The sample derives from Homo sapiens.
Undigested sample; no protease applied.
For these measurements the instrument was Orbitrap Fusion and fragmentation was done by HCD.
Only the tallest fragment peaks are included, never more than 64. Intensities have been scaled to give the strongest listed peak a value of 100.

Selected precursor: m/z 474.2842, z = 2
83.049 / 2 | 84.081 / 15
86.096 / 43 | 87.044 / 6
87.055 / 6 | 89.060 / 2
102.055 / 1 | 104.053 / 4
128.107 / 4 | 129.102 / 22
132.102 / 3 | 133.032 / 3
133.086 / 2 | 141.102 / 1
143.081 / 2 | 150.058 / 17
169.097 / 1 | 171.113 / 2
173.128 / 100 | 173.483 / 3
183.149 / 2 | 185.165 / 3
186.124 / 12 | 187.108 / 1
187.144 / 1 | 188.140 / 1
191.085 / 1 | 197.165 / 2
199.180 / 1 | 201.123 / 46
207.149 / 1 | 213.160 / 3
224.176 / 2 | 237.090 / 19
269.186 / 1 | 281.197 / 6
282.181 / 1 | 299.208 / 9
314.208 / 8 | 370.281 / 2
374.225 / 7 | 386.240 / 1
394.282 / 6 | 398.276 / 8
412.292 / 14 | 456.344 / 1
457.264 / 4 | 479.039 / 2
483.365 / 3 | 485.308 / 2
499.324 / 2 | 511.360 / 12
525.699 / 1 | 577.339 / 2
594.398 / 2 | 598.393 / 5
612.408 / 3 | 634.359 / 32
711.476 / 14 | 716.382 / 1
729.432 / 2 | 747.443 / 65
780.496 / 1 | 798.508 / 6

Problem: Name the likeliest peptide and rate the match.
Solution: SLLGKLVSM
Chance of being right: 99%
Also possible: none in contention

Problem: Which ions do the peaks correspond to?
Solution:
ion	m/z
y1	150.058
y2	237.090
y5	577.339
y6	634.359
y7	747.443
y7^2+	374.225
b2	201.123
b3	314.208
b5	499.324
b6	612.408
b7	711.476
b8	798.508
y7-18	729.432
b6-18	594.398
b8-18	780.496
a2	173.128
internal VS-18	169.097
internal LG	171.113
internal LV-28	185.165
internal GK	186.124
internal VS	187.108
internal LV	213.160
internal LGK	299.208
internal GKLV	398.276
internal LLGK	412.292
immonium K-17	84.081
immonium L/I	86.096
immonium M	104.053

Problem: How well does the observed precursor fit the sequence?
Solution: The m/z calculates to 474.2833, so the error is +1.8 ppm.